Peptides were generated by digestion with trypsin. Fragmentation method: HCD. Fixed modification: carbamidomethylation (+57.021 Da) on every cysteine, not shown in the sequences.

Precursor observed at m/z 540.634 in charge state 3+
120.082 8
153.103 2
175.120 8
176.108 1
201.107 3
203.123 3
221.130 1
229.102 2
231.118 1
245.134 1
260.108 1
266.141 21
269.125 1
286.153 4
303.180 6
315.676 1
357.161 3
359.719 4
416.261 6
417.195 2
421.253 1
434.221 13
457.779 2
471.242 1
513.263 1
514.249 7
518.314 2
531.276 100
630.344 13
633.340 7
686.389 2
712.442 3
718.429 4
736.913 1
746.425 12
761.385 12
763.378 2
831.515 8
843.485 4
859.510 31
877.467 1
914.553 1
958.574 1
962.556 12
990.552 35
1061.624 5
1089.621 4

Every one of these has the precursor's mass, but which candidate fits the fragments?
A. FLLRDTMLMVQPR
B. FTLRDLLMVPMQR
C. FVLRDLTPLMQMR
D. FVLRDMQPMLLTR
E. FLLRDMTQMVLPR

Answer: B
Tally of matched b and y ions: 7 for A, 16 for B, 3 for C, 2 for D and 3 for E.

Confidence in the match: 99%
Fragment ions: 120.082 -> imm F | 175.120 -> y1 | 201.107 -> PM-CO internal | 221.130 -> a2 | 229.102 -> PM internal | 231.118 -> b2-H2O | 245.134 -> LM internal | 260.108 -> MQ internal | 266.141 -> y4²⁺ | 286.153 -> y2-NH3 | 303.180 -> y2 | 315.676 -> y5²⁺ | 357.161 -> PMQ internal | 417.195 -> y3-NH3 | 421.253 -> b7-H2O²⁺ | 434.221 -> y3 | 513.263 -> y4-H2O | 514.249 -> y4-NH3 | 518.314 -> b4 | 531.276 -> y4 | 630.344 -> y5 | 633.340 -> b5 | 686.389 -> y11²⁺ | 718.429 -> a6 | 736.913 -> y12²⁺ | 746.425 -> b6 | 761.385 -> y6 | 831.515 -> a7 | 859.510 -> b7 | 962.556 -> a8 | 990.552 -> b8 | 1061.624 -> a9 | 1089.621 -> b9